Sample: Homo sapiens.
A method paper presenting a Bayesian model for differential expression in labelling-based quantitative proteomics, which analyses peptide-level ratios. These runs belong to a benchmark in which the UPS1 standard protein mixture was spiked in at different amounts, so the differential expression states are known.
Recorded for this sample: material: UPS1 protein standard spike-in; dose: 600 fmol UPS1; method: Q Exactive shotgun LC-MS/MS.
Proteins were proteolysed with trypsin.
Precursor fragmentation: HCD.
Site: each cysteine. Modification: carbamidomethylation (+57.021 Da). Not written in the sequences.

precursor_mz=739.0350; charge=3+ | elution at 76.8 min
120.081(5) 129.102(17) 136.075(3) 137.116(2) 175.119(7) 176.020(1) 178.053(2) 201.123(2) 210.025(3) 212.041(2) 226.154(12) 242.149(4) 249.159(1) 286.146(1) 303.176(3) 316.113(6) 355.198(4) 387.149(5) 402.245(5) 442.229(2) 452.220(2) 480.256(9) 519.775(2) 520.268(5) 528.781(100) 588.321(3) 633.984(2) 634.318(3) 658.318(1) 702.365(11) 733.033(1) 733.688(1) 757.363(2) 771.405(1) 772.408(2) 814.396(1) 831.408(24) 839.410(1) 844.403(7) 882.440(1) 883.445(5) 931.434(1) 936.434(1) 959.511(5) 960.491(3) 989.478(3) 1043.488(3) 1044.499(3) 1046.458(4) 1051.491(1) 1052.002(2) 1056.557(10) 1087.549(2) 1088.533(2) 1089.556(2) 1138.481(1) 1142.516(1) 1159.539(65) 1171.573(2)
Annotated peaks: [(175.119, "y1"), (201.123, "b2"), (226.154, "PK internal"), (286.146, "y2-NH3"), (303.176, "y2"), (355.198, "PKE internal"), (402.245, "y3"), (480.256, "y7 2+"), (519.775, "y8-H2O 2+"), (520.268, "y8-NH3 2+"), (528.781, "y8 2+"), (588.321, "y4"), (633.984, "y15 3+"), (634.318, "y10-NH3 2+"), (658.318, "b6"), (702.365, "y5"), (733.033, "p-H2O 3+"), (757.363, "b13 2+"), (771.405, "b7"), (814.396, "b14 2+"), (831.408, "y6"), (931.434, "b8"), (959.511, "y7"), (1044.499, "b9"), (1051.491, "y17 2+"), (1052.002, "y17 2+ isotope"), (1056.557, "y8"), (1142.516, "b10-NH3"), (1159.539, "b10"), (1171.573, "y9")]
Rank 1: LSDGRELCLDPKENWVQR 0.99
Modifications: only the fixed ones
Molecular formula: C94H151N29O31S
Calculated mass: 2214.0852 Da
Precursor mass error: -0.9 ppm
Intensity explained: 75%
Bonds covered: 15 of 17
Neutral mass: 2214.083 Da